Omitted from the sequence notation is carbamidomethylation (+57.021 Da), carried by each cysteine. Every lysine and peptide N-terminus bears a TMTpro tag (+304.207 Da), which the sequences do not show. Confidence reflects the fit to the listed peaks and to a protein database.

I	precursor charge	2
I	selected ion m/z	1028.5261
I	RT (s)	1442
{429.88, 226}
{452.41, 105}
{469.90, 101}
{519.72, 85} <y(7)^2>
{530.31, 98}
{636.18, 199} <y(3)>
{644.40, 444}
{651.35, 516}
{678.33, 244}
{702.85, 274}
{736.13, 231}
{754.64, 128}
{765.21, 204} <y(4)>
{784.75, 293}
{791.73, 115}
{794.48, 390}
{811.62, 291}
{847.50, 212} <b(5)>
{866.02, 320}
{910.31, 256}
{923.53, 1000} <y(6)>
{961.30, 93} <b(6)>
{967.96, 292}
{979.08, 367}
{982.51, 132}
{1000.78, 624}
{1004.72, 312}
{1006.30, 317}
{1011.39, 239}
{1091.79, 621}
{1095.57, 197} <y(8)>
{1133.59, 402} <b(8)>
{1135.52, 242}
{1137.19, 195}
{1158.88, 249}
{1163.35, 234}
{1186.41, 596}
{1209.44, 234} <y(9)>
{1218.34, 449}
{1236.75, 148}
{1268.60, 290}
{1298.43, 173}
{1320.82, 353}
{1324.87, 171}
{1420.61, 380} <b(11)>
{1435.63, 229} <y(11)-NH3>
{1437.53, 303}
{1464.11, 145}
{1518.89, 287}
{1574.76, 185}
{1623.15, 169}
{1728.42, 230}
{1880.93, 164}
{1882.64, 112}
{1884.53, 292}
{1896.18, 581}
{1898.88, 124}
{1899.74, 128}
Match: EGLQDNGDGTENAK, secure
Molecular formula: C72[13C]14H140N20[15N]4O33
Error: +0.5 ppm
Bond coverage: 6 of 13
Order not shown by the fragments: E1-D5, G9-T10, N12-K14

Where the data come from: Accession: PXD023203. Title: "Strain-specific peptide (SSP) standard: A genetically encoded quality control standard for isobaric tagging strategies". The sample was obtained from Mus musculus. The protease here was trypsin. Which instrument and fragmentation? Orbitrap Eclipse and CID. Low-resolution MS/MS; allow 0.5 m/z on fragment masses.